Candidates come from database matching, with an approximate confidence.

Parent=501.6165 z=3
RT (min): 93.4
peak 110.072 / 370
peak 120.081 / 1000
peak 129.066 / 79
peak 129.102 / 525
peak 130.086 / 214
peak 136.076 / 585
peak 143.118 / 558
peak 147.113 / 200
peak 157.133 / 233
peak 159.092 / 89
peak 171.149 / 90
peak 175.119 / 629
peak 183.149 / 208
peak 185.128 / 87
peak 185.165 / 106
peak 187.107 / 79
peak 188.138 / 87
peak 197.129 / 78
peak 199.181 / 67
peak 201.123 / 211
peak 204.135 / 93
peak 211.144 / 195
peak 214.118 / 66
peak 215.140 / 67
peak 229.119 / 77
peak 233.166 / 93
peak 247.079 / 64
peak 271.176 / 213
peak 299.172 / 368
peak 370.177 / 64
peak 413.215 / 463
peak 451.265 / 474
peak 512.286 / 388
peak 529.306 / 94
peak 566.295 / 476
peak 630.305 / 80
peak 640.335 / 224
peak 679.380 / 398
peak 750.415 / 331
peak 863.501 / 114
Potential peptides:
#1 (cam)-LQNVQIALDYLR (0.75)
Precursor neutral mass: 1501.828 Da
Ion assignments: 136.076 imm(Y); 143.118 a(1); 157.133 IA-CO internal; 175.119 y(1); 185.128 IA internal; 201.123 LD-CO internal; 214.118 NV internal; 229.119 LD internal; 271.176 a(2); 299.172 b(2); 413.215 b(3); 451.265 y(3); 512.286 b(4); 566.295 y(4); 640.335 b(5); 679.380 y(5); 750.415 y(6); 863.501 y(7)

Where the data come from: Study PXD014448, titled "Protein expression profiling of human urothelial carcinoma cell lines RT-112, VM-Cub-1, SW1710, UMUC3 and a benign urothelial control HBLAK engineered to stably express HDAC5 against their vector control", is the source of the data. The sample was prepared from Homo sapiens. Conditions of this sample: strain: HBLAK; material: cultured cells; genotype: empty vector control; health: benign urothelial; medium: CnT-Prime epithelial culture medium. Digest: trypsin. Note that the data were acquired on Q Exactive with HCD fragmentation.